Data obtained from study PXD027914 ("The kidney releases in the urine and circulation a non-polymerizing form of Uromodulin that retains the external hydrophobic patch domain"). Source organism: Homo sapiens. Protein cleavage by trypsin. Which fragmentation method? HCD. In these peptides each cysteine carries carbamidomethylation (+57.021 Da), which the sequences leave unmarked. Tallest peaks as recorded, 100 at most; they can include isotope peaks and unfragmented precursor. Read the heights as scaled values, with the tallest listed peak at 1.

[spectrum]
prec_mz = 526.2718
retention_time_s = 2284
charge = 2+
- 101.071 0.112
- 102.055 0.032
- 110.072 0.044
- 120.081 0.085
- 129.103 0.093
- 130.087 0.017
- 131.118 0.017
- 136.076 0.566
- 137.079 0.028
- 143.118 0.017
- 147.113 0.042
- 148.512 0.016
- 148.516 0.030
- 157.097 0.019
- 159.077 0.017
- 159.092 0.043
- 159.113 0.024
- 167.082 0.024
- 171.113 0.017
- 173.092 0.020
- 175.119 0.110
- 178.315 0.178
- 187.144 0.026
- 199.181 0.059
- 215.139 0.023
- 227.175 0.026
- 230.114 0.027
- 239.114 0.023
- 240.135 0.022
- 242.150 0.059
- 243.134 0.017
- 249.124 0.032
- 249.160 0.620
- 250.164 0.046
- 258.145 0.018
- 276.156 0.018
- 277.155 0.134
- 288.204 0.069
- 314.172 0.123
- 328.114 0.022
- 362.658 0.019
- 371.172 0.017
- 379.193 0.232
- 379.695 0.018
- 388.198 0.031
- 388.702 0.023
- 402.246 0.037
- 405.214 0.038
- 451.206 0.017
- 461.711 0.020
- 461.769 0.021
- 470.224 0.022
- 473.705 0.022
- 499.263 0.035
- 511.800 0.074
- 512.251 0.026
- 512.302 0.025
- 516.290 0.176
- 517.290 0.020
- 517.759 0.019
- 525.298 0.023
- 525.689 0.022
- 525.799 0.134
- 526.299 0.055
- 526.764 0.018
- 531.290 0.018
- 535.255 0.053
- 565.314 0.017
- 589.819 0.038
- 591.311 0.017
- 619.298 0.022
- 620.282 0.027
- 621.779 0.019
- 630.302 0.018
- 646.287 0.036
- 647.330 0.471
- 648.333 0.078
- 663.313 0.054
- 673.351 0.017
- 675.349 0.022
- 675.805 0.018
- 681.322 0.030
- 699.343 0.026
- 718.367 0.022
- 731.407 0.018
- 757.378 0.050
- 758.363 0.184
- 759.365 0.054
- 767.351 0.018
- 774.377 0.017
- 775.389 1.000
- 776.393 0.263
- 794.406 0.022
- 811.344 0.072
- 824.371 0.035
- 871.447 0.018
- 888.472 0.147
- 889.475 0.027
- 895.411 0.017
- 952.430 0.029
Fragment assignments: {"175.119": "y1 +R", "288.204": "y2 +L", "402.246": "y3 +N", "516.290": "y4 +N", "647.330": "y5 +M", "775.389": "y6 +Q", "388.198": "y6 2+", "888.472": "y7 +L", "277.155": "b2 +YL", "405.214": "b3 +Q", "499.263": "y4-NH3", "630.302": "y5-NH3", "758.363": "y6-NH3", "871.447": "y7-NH3", "249.160": "a2", "517.759": "prec-NH3 2+", "242.150": "int(LQ)", "101.071": "imm(Q)", "136.076": "imm(Y)", "137.079": "imm(Y) isotope", "250.164": "a2 isotope", "388.702": "y6 2+ isotope", "517.290": "y4 isotope", "648.333": "y5 isotope", "759.365": "y6-NH3 isotope", "776.393": "y6 isotope", "889.475": "y7 isotope"}
Match: YLQMNNLR, 0.50; YLQMNNIR, 0.50
Leucine and isoleucine cannot be told apart here.
Measured neutral mass: 1050.529 Da